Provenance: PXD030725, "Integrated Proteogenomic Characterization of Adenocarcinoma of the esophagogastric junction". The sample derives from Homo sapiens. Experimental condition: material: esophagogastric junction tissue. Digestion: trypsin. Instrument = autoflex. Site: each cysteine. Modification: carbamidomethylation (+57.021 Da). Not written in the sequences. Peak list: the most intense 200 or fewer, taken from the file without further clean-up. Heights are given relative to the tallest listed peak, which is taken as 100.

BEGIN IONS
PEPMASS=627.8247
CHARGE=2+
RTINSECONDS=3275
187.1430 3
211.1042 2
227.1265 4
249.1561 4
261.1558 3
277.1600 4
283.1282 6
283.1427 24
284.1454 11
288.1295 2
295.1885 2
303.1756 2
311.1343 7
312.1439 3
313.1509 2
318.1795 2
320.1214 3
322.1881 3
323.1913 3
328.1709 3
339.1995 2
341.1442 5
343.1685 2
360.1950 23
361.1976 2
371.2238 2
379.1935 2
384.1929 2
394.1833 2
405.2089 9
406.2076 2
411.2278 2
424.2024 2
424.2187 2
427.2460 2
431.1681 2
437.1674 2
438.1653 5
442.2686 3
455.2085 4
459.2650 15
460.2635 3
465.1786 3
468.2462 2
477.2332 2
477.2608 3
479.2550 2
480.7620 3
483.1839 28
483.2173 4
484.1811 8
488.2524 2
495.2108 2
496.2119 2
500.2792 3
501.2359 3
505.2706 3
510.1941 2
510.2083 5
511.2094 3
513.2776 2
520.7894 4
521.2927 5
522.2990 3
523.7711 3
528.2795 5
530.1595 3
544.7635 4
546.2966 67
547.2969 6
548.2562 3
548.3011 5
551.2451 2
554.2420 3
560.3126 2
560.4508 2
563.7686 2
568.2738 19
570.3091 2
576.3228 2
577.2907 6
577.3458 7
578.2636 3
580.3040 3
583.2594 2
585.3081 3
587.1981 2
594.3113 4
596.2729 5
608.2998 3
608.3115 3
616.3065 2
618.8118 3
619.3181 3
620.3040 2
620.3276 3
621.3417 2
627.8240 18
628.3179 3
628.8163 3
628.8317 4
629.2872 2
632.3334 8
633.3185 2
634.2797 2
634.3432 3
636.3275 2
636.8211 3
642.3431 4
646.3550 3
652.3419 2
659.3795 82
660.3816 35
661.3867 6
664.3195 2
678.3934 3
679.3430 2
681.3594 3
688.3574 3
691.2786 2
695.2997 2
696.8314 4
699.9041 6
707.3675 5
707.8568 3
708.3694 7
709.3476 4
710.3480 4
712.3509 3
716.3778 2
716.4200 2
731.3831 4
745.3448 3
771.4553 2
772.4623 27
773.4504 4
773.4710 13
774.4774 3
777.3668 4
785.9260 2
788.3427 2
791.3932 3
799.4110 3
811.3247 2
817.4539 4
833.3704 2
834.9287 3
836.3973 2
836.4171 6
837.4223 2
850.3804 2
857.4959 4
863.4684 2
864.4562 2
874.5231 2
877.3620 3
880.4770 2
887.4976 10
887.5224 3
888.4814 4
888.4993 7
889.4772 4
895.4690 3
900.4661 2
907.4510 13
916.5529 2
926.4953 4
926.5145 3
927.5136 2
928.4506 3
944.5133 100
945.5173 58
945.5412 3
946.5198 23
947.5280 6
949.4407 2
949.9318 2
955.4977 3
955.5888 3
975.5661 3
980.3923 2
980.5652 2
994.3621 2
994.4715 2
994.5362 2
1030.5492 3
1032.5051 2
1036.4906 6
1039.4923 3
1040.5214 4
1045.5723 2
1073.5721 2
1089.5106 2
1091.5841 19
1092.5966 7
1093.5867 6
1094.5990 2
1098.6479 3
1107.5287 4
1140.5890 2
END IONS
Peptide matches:
* YFGDIISVGQR (99%)
Formula: C57H87N15O17
Calculated monoisotopic mass: 1253.6404 Da
Precursor error: -4.5 ppm
Taxon: Homo sapiens
Neutral mass: 1253.635 Da
Identified fragments: 283.1427 = a2 | 284.1454 = a2 iso1 | 303.1756 = y2 | 311.1343 = b2 | 320.1214 = internal FGD | 343.1685 = y3-NH3 | 360.1950 = y3 | 361.1976 = y3 iso1 | 459.2650 = y4 | 465.1786 = b4-H2O | 483.1839 = b4 | 528.2795 = y5-H2O | 546.2966 = y5 | 547.2969 = y5 iso1 | 568.2738 = a5 | 578.2636 = b5-H2O | 596.2729 = b5 | 618.8118 = precursor-H2O 2+ | 619.3181 = precursor-H2O 2+ iso1 | 627.8240 = precursor 2+ | 642.3431 = y6-NH3 | 659.3795 = y6 | 660.3816 = y6 iso1 | 661.3867 = y6 iso2 | 681.3594 = a6 | 709.3476 = b6 | 710.3480 = b6 iso1 | 772.4623 = y7 | 773.4710 = y7 iso1 | 774.4774 = y7 iso2 | 887.4976 = y8 | 888.4993 = y8 iso1 | 895.4690 = b8 | 926.5145 = y9-H2O | 927.5136 = y9-H2O iso1 | 944.5133 = y9 | 945.5173 = y9 iso1 | 946.5198 = y9 iso2 | 947.5280 = y9 iso3 | 1073.5721 = y10-H2O | 1091.5841 = y10 | 1092.5966 = y10 iso1